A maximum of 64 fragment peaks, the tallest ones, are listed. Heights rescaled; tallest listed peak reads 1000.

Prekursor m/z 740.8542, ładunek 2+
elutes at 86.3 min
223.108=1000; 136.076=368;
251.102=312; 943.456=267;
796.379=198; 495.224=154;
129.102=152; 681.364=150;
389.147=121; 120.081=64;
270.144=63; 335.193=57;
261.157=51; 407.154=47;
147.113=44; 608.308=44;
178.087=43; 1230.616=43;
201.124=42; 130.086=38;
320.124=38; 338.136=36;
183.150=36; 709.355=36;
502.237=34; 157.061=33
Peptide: SYSSIFSTLC[Carbamidomethyl]STK (very high)
Modifications: carbamidomethylation on C10 | Molecular formula: C64H101N15O23S | Theoretical neutral mass: 1479.6915 Da | Bond coverage: 9 of 12 | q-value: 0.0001 | Measured neutral mass: 1479.694 Da
Interpreted peaks:
223.108 → a2
136.076 → imm Y
251.102 → b2
943.456 → y8
796.379 → y7
495.224 → y4
129.102 → y1-18
120.081 → imm F
335.193 → y3
407.154 → b4-18
147.113 → y1
608.308 → y5
1230.616 → y11
201.124 → SI internal
130.086 → y1-17
320.124 → b3-18
338.136 → b3
709.355 → y6

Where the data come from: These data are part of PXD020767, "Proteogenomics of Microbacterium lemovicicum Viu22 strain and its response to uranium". The sample analysed here came from Microbacterium sp. LEw-1055. Conditions of this sample: strain: Viu22. Peptides were produced with trypsin as the protease. Data acquired on Q Exactive HF.